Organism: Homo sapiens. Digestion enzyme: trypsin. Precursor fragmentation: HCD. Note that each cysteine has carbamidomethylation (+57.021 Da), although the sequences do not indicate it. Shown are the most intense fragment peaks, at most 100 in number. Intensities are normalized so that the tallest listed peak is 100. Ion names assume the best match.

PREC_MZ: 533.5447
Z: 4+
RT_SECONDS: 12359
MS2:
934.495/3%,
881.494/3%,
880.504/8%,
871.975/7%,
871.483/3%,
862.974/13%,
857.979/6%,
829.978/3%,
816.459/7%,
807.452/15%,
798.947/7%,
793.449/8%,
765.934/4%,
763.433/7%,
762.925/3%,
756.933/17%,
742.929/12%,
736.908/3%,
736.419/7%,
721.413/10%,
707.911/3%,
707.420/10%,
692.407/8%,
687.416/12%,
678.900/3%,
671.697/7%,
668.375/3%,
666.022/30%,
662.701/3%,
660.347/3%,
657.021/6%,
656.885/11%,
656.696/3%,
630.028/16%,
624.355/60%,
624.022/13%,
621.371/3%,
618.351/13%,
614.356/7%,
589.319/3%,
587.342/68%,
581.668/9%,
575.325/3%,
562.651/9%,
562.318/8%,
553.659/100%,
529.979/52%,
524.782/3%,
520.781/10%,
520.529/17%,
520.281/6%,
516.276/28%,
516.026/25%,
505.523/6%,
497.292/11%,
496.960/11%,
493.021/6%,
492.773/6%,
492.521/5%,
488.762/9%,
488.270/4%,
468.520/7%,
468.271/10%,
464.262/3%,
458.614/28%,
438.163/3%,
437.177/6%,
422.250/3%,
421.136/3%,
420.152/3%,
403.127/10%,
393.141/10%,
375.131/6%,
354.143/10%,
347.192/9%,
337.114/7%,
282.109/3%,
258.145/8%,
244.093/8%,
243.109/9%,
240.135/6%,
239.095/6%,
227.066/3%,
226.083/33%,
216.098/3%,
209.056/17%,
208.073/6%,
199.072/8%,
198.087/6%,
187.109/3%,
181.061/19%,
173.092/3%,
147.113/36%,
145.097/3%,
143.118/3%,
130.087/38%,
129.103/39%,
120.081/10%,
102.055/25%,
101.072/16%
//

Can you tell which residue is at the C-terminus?
Lysine, symbol K.

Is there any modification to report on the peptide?
No.

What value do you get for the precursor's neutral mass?
Subtract 1.00728 from the m/z and multiply the result by 4: 2130.150 Da.

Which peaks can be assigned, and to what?
y1 +K 147.113; y3 +AE 347.192; y5 +LE 589.319; y11^2+ 687.416; y11^3+ 458.614; y12^3+ +D 496.960; y13^3+ +V 529.979; y14^2+ +A 829.978; y14^3+ 553.659; y15^2+ +T 880.504; y15^3+ 587.342; y16^3+ +Q 630.028; b2 +EN 244.093; y1-18 129.103; y1-17 130.087; y2-18 258.145; y11-17^2+ 678.900; y12-17^2+ 736.419; b2-18 226.083; b2-17 227.066; b3-18 354.143; b13-18^2+ 762.925; a1 102.055; a2 216.098; internal TA-28 145.097; internal TA 173.092; internal NQ 243.109; Imm-Q 101.072; Imm-F 120.081; y12^3+ isotope 497.292

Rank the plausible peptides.
1) ENQTAVDVFRRIILEAEK [secure, 99%]

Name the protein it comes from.
GTP-binding protein Rheb (RHEB, Q15382), residues 152 to 169.

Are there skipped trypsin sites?
2 missed, following R10 and R11.

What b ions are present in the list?
b2.

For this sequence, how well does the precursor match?
Error in ppm: +3.0 (calculated m/z 533.5431).